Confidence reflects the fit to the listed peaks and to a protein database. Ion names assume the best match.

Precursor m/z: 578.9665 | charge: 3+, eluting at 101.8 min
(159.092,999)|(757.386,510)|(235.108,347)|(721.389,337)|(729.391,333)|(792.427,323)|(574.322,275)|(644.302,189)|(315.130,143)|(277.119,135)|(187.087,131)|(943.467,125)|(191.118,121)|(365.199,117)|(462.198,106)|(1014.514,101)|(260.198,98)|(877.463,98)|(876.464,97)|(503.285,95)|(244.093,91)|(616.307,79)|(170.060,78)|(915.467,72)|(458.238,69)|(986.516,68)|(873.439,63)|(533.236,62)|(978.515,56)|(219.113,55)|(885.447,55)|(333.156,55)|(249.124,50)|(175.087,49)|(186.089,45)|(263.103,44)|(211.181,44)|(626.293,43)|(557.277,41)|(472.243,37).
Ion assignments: [(159.092, "imm(W)"), (757.386, "b7"), (721.389, "y6"), (729.391, "a7"), (792.427, "y7"), (574.322, "y5"), (644.302, "b6"), (315.130, "int. ANE"), (943.467, "b8"), (191.118, "int. AF-CO"), (462.198, "int. FANE"), (1014.514, "b9"), (260.198, "y2"), (503.285, "y4"), (244.093, "int. NE"), (616.307, "a6"), (915.467, "a8"), (986.516, "a9"), (978.515, "y8"), (219.113, "int. AF"), (333.156, "int. FAN"), (186.089, "int. AN"), (626.293, "b6-H2O"), (557.277, "b5"), (472.243, "b8++")]
Leading candidate: GIDRDSLWAFANEIK
Estimated probability: 0.99
PTMs: none
Calculated mass: 1733.8737 Da
Precursor error: +2.3 ppm
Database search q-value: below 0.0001
Order not shown by the fragments: G1-D5, N12-E13, I14-K15

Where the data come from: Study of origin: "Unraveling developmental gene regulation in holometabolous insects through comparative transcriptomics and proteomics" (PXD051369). Organism of origin: Bombyx mori. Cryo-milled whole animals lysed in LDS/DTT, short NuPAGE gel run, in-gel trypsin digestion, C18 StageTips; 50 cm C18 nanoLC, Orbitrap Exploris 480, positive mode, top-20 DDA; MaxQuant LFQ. Sample details: material: whole animal; time: pupa, day 3 post-pupation; stage: pupa. The proteins underwent trypsin digestion. Run on Orbitrap Exploris 480, fragmented with HCD.